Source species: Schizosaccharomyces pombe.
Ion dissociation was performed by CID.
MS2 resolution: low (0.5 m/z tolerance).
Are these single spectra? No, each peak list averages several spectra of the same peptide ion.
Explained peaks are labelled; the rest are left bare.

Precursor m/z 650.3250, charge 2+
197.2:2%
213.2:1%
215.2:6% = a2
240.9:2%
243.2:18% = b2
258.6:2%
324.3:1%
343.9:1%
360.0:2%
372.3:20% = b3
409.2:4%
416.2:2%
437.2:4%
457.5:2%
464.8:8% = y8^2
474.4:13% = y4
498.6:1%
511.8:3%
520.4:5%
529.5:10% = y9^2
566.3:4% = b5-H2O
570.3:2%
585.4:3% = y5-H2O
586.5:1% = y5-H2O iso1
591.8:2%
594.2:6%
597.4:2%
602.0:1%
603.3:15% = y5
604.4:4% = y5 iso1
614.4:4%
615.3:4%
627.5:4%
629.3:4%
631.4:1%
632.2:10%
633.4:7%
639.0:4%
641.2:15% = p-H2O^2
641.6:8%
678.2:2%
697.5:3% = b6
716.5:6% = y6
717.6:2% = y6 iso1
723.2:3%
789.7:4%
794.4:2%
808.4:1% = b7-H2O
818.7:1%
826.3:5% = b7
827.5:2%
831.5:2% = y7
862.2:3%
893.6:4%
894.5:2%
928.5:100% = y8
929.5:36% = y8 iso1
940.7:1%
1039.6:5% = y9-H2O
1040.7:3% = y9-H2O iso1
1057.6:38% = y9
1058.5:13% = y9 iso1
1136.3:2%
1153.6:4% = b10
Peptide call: IEEPDLENNVK, probability 0.99
Modified residues: none | Monoisotopic mass: 1298.6354 Da | Matched intensity: 75% | Cleavages seen: 7 of 10 | Stretches of unproven order: I1-E2, N8-V10